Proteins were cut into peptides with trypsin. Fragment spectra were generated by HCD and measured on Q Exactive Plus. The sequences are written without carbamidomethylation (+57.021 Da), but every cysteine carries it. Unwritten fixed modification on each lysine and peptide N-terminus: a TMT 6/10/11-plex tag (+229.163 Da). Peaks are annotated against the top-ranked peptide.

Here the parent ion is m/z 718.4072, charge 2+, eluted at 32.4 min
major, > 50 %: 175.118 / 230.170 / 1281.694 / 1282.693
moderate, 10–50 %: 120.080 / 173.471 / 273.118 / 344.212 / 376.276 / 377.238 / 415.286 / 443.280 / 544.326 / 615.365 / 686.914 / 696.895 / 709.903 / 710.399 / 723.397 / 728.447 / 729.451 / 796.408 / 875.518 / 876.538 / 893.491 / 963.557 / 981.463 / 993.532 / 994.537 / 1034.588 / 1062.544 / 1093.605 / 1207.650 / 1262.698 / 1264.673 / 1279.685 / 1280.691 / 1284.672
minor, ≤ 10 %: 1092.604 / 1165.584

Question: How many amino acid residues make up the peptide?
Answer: The peptide is 11 residues long.

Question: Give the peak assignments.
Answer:
mz,ion
175.118,y1
993.532,y9
1092.604,y10
344.212,b1
443.280,b2
544.326,b3
615.365,b4
728.447,b5
875.518,b6
273.118,y2-17
415.286,a2
120.080,F immonium
230.170,cleaved tag

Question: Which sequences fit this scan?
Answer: NVTALFSALDR
Confidence: 99%

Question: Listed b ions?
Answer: b1, b2, b3, b4, b5 and b6.

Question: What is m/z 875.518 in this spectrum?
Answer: The ion observed at m/z 875.518 is b6. It represents the first 6 residues (NVTALF), charge 1+.

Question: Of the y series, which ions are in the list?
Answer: y1, y9 and y10.

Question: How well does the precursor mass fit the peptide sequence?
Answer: Against the calculated m/z of 718.4090, the error is -2.5 ppm.